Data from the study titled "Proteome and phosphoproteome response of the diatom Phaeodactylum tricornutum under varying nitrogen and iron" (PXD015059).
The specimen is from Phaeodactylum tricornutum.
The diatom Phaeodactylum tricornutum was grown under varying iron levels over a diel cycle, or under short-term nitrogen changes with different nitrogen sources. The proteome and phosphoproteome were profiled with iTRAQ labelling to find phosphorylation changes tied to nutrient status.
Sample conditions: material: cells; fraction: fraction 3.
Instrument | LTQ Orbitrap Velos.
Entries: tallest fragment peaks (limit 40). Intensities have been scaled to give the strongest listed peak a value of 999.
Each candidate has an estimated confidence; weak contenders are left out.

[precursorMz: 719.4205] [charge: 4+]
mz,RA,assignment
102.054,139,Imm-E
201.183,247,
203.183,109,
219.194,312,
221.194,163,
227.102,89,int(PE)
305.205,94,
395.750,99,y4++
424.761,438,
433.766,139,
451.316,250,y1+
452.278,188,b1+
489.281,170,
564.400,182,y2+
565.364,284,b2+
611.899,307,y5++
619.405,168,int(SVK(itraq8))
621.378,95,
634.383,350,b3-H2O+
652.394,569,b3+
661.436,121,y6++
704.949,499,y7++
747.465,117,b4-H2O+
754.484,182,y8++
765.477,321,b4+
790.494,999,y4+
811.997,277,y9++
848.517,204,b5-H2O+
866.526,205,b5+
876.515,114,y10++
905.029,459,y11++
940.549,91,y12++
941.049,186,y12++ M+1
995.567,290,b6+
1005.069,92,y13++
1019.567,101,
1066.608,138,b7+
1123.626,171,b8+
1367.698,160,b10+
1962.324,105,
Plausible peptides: {"(itraq8)-FLSITEAGEDVSVK(itraq8)PEIK(itraq8)": "99%"}
Modifications: an iTRAQ 8-plex tag on the N-terminus, an iTRAQ 8-plex tag on K14 and an iTRAQ 8-plex tag on K18
Monoisotopic mass: 2873.6518 Da
Error: +0.4 ppm
Bond coverage: 16 of 17
Measured neutral mass: 2873.653 Da
Order not fixed by the main ion series: P15-E16